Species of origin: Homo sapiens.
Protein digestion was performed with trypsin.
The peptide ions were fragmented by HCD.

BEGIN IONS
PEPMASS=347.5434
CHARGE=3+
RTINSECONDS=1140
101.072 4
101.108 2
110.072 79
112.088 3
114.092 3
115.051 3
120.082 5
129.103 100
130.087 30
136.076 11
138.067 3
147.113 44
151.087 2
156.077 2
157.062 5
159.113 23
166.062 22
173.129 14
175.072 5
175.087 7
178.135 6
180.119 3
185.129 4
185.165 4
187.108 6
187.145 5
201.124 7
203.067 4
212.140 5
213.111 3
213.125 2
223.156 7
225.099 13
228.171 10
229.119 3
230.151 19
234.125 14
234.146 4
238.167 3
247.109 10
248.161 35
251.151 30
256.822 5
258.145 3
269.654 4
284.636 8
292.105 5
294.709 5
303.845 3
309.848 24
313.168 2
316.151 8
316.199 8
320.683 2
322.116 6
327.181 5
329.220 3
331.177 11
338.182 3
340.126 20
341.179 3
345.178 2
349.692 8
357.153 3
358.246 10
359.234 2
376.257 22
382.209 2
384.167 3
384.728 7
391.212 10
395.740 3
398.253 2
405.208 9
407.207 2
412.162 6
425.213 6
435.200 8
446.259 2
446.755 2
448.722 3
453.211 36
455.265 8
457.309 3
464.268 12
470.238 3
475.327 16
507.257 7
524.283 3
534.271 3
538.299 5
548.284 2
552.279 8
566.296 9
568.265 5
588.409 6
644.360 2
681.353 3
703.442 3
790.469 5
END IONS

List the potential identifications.
1) IHSDIVKTK	firm

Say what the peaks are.
Imm-K 101.11
Imm-H 110.07
y1-H2O 129.10
y1-NH3 130.09
y1 147.11
int(SD-CO) 175.07
y3-NH3++ 180.12
int(DI-CO) 201.12
int(SD) 203.07
a2 223.16
int(HS) 225.10
int(VK) 228.17
int(DI) 229.12
y2-H2O 230.15
y4++ 238.17
y2 248.16
b2 251.15
y5++ 294.71
y8+++ 309.85
int(SDI) 316.15
int(HSD-H2O) 322.12
int(VKT) 329.22
b3 338.18
int(HSD) 340.13
y3-H2O 358.25
y3-NH3 359.23
y3 376.26
y7++ 395.74
a4 425.21
b4-H2O 435.20
b4 453.21
y8-H2O++ 455.27
y8++ 464.27
y4 475.33
a5 538.30
b5-H2O 548.28
b5 566.30
y5 588.41
y6 703.44
y7 790.47